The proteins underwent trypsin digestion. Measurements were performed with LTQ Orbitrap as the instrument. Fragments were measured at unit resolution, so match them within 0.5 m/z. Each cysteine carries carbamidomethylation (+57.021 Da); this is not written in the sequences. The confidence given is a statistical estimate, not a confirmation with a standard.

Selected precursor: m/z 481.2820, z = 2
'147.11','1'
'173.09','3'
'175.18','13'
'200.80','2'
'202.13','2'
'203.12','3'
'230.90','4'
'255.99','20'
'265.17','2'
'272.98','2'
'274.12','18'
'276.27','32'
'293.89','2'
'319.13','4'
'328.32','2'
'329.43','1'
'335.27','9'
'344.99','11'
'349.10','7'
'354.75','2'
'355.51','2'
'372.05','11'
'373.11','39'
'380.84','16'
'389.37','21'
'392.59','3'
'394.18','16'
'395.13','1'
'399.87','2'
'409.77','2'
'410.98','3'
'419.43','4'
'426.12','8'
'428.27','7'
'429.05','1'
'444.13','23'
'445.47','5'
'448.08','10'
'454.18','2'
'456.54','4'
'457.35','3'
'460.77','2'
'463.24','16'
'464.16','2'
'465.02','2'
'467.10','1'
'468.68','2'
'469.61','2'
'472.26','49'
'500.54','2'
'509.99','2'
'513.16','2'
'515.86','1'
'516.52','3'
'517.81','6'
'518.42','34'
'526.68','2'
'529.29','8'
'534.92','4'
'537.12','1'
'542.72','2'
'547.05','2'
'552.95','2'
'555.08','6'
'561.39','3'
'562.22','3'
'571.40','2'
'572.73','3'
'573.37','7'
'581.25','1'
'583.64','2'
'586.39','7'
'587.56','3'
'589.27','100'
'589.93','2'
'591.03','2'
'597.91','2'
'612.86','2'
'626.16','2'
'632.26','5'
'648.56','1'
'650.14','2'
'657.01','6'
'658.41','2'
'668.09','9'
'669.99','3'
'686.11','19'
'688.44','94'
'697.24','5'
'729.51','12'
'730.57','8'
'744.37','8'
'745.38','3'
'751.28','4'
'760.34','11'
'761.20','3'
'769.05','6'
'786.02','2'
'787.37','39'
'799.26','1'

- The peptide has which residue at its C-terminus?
  R, that is, arginine.

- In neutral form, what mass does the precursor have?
  From (m/z − 1.00728) × 2 we get 960.549 Da.

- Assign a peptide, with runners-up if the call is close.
  SSVVAELTR
Conf.: 0.99
Other contenders: none

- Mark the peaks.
  y2	276.27
y3	389.37
y4	518.42
y5	589.27
y6	688.44
y6++	344.99
y7++	394.18
b3	274.12
b4	373.11
b5	444.13
b6	573.37
b7	686.11
b3-H2O	255.99
b5-H2O	426.12
y1 or b2	175.18
y7 or b8	787.37
precursor-H2O++	472.26

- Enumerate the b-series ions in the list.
  b3, b4, b5, b6 and b7.

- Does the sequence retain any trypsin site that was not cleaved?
  Count: 0.

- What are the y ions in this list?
  y2, y3, y4, y5, y6 and y7.

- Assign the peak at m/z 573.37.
  The ion at m/z 573.37 is b6, corresponding to the first 6 residues (SSVVAE), charge 1+.